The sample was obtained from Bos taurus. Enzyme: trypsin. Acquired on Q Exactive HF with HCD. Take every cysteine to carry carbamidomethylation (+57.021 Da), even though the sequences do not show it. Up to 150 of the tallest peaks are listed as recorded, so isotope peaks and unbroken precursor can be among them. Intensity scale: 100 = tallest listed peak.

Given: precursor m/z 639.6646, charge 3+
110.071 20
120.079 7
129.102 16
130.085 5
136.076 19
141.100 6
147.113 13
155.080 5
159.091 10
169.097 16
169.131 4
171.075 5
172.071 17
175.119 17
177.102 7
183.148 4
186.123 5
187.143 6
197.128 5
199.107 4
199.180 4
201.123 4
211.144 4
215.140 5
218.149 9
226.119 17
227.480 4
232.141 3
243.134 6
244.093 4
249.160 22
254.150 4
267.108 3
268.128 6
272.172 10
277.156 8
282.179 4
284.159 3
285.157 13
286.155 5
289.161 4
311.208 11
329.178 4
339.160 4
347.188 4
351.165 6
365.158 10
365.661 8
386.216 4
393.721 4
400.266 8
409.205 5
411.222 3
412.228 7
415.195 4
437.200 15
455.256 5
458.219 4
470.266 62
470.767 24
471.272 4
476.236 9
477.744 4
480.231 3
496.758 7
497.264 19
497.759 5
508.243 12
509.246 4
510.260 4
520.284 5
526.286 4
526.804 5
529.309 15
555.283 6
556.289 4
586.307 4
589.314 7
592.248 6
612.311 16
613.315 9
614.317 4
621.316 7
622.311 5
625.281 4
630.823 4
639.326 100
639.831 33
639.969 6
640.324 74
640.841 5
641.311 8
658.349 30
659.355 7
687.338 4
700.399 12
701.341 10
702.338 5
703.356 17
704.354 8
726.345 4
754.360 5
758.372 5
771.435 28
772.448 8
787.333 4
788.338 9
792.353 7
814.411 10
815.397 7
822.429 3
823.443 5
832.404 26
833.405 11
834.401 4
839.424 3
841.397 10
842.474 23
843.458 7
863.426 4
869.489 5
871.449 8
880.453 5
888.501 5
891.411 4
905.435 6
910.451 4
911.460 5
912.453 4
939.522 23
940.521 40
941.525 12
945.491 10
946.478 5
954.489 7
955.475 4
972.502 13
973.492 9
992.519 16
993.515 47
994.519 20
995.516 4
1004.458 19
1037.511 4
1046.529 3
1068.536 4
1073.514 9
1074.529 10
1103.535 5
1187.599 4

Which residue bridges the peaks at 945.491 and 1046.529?
Taking the difference yields 101.038, in agreement with threonine (T), residue mass 101.048.

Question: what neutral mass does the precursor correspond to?
Take the m/z, subtract 1.00728, multiply what remains by 3, and you get 1915.972 Da.

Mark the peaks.
129.102 is b2^2, 130.085 is y1-17, 147.113 is y1, 201.123 is y2-17, 218.149 is y2, 286.155 is y5-18^2, 329.178 is y3-18, 347.188 is y3, 458.219 is y4-18, 476.236 is y4, 477.744 is b9-18^2, 586.307 is b5, 589.314 is y5, 701.341 is b6, 702.338 is b6 iso1, 703.356 is y6, 704.354 is y6 iso1, 832.404 is y7, 833.405 is y7 iso1, 834.401 is y7 iso2, 843.458 is a8, 871.449 is b8, 945.491 is y8, 954.489 is b9-18, 955.475 is b9-17, 972.502 is b9, 1046.529 is y9, 1068.536 is b10-17, 1103.535 is y10

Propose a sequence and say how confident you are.
KKVDDDLGTIENLEEAK (prob. 99%)